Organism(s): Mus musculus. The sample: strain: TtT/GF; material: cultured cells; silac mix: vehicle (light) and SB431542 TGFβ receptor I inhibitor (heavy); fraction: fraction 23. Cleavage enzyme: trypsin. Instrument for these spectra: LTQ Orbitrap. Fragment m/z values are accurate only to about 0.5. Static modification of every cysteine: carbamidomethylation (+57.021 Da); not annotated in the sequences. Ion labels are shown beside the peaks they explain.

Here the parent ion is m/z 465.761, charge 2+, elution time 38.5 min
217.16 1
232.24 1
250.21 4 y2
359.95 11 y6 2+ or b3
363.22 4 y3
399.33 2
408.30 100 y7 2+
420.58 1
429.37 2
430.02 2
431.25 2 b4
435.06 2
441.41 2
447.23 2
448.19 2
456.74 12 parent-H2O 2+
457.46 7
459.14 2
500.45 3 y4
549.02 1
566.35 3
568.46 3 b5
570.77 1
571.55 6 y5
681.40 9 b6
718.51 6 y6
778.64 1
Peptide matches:
  DPFAHLPK[+6.0201], very strong
Calculated mass: 929.5066 Da
Matched intensity: 83%
Backbone bonds with an ion: 6 of 7
Source protein: Elongation factor 1-gamma (Eef1g, Q9D8N0)
Taxon: Mus musculus
Neutral mass: 929.507 Da
Order taken from the database: P7-K8